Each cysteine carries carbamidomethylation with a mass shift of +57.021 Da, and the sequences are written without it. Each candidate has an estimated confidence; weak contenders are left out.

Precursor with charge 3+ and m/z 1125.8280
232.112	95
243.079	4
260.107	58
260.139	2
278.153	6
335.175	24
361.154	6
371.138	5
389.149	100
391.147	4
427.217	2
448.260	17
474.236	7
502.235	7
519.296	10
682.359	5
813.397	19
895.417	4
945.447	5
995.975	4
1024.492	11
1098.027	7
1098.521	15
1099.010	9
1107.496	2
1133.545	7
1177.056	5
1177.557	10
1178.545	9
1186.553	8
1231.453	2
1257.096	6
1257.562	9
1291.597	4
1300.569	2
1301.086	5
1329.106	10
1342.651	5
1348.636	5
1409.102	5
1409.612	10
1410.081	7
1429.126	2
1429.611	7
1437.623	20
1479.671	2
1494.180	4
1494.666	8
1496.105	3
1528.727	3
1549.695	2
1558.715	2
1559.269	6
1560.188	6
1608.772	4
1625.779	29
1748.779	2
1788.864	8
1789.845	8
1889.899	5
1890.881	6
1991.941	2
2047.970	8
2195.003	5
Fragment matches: no assignments
Hits: no peptide assigned

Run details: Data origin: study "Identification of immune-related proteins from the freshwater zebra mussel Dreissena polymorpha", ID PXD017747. Source species: Dreissena polymorpha. Digested with trypsin. Analysis was carried out on Q Exactive HF.